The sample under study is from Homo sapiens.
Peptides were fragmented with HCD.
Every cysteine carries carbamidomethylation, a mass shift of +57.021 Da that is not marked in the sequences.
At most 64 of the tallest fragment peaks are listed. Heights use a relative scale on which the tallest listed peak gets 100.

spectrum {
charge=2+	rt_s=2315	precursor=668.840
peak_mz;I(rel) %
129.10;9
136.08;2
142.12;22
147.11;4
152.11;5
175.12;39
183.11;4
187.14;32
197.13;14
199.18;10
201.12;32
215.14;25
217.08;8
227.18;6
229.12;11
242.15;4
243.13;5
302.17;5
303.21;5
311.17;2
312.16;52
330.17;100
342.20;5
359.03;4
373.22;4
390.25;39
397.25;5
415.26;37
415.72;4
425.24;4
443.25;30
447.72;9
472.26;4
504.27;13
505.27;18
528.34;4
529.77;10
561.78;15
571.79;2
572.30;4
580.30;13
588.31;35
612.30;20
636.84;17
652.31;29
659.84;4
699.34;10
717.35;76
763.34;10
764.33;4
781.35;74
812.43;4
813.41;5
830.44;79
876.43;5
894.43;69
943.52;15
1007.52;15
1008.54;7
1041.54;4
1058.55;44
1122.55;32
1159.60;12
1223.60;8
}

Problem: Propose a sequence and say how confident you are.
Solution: ITDIIEM[+15.9949]DSKR
Probability: 99%
Lower-ranked matches: n/a

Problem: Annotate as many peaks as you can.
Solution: 175.12 y1; 303.21 y2; 390.25 y3; 505.27 y4; 652.31 y5; 781.35 y6; 894.43 y7; 447.72 y7 2+; 1007.52 y8; 504.27 y8 2+; 1122.55 y9; 561.78 y9 2+; 1223.60 y10; 612.30 y10 2+; 215.14 b2; 330.17 b3; 443.25 b4; 373.22 y3-NH3; 588.31 y5-CH4SO; 717.35 y6-CH4SO; 763.34 y6-H2O; 764.33 y6-NH3; 830.44 y7-CH4SO; 876.43 y7-H2O; 415.72 y7-CH4SO 2+; 943.52 y8-CH4SO; 1058.55 y9-CH4SO; 529.77 y9-CH4SO 2+; 1159.60 y10-CH4SO; 580.30 y10-CH4SO 2+; 197.13 b2-H2O; 312.16 b3-H2O; 425.24 b4-H2O; 187.14 a2; 302.17 a3; 415.26 a4; 636.84 p-CH4SO 2+; 659.84 p-H2O 2+; 199.18 internal II-CO; 201.12 internal DI-CO; 217.08 internal TD; 227.18 internal II; 229.12 internal DI; 243.13 internal IE; 342.20 internal DII